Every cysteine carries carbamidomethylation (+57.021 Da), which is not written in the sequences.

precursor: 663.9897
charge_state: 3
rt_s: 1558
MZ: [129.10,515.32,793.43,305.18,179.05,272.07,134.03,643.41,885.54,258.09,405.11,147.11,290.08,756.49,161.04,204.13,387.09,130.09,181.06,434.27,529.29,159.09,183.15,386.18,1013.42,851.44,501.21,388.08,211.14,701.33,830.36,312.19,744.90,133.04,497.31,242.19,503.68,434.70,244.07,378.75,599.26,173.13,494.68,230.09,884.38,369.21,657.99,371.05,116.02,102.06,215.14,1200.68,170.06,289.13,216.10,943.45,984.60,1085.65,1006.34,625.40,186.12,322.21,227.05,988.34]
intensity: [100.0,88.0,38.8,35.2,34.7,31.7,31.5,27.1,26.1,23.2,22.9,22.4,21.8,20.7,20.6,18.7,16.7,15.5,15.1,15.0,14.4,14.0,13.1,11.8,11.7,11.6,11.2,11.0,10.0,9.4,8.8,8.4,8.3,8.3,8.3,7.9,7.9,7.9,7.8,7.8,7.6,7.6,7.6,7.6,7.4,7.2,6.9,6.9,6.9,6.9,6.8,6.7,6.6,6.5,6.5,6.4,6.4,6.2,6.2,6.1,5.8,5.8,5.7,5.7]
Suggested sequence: CQ(deam)DPCKDTVEIKPITGK
Probability: 98%
PTMs: deamidation on Q2
Chemical formula: C83H140N22O30S2
Monoisotopic mass: 1988.9547 Da
Precursor error: -3.7 ppm
Bond coverage: 13 of 16
From protein: Fibrinogen gamma chain (fgg, A0A1S3RF10)
Protein's organism: Salmo salar
Observed mass: 1988.947 Da
Fragment matches: y1-18 = 129.10, y5 = 515.32, y14^2 = 793.43, y3 = 305.18, b2-18 = 272.07, y6 = 643.41, y8 = 885.54, PC internal = 258.09, b3 = 405.11, y1 = 147.11, b2 = 290.08, y7 = 756.49, y2 = 204.13, b3-18 = 387.09, y1-17 = 130.09, y8-18^2 = 434.27, y14^3 = 529.29, PI-28 internal = 183.15, PCK internal = 386.18, DPCK internal = 501.21, b3-17 = 388.08, PI internal = 211.14, PCKDTV internal = 701.33, PIT internal = 312.19, y13^2 = 744.90, a1 = 133.04, y5-18 = 497.31, IK internal = 242.19, b8^2 = 503.68, y7^2 = 378.75, b8-18^2 = 494.68, PC-28 internal = 230.09, PITG internal = 369.21, p-18^3 = 657.99, Imm-E = 102.06, IT internal = 215.14, y11 = 1200.68, CK internal = 289.13, y9 = 984.60, y10 = 1085.65, b8 = 1006.34, y6-18 = 625.40, y2-18 = 186.12, y6^2 = 322.21, b8-18 = 988.34

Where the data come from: The material is from Salmo salar. Experimental condition: material: blood serum. Proteolysis: trypsin. Measured on Q Exactive (HCD).